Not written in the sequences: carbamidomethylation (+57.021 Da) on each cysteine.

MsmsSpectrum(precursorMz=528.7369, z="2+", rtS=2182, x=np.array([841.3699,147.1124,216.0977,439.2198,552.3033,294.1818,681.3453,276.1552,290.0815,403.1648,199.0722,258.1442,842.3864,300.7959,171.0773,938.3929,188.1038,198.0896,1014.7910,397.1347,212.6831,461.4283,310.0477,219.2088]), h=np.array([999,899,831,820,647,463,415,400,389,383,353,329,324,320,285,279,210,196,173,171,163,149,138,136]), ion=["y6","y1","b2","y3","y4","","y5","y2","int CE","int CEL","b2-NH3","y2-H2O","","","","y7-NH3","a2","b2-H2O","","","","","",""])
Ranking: {"TNCELYEK": "almost certain"}
Modifications: only the fixed ones
Monoisotopic mass: 1055.4594 Da
Mass error: -0.1 ppm
Bonds covered: 6 of 7
Precursor neutral mass: 1055.459 Da
Residues the ladder does not order: T1-N2

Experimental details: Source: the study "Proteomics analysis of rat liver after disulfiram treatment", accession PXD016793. The sample was obtained from Rattus norvegicus. Conditions of this sample: strain: Sprague-Dawley; material: liver; treatment: disulfiram; dose: 100 mg/kg body weight; medium: standard diet; time: 12 weeks. The digest was prepared with trypsin. Fragmentation was carried out by HCD, with Q Exactive as the instrument.